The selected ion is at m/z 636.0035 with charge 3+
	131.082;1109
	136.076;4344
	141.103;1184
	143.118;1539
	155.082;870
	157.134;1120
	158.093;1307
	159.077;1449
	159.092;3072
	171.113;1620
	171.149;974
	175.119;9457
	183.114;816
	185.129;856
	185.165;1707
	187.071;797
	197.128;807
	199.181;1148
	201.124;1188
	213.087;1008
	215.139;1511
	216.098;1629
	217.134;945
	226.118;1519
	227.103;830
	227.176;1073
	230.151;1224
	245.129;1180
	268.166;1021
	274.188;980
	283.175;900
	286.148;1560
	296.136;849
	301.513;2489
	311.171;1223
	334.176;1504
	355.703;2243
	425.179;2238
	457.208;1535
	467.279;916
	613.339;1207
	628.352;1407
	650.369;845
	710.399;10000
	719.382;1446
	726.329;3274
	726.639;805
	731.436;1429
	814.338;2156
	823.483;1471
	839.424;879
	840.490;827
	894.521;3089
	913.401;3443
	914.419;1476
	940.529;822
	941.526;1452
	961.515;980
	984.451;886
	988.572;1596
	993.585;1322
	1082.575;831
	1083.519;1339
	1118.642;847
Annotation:
y_1: 175.119
y_5: 710.399
y_5 2+: 355.703
y_6: 823.483
y_7: 894.521
y_8: 993.585
b_2: 159.077
b_3: 296.136
b_4: 425.179
b_7: 814.338
b_8: 913.401
b_8 2+: 457.208
b_10: 1083.519
y_1-NH3: 158.093
a_2: 131.082
int(VA-CO): 143.118
int(AL-CO): 157.134
int(VA): 171.113
int(AL): 185.129
int(PF-CO): 217.134
int(EP): 227.103
int(PF): 245.129
immonium Y: 136.076
Candidate: GTHEPYEVVALPFYKR (secure, 99%)
Theoretical neutral mass: 1904.9785 Da | Error: +5.3 ppm | Intensity explained: 52% | Bond coverage: 9 of 15 | Protein's organism: Streptomyces peucetius | Residues the ladder does not order: G1-T2, P5-E7, P12-K15

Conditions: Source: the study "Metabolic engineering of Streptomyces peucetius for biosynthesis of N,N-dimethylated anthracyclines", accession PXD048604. Sample: Streptomyces peucetius subsp. caesius. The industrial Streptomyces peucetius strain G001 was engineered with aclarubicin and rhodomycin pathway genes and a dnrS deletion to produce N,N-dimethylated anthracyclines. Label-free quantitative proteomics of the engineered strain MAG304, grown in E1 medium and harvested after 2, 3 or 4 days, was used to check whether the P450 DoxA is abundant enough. Digestion of the proteins employed trypsin. Instrument = Q Exactive HF; fragmentation = HCD.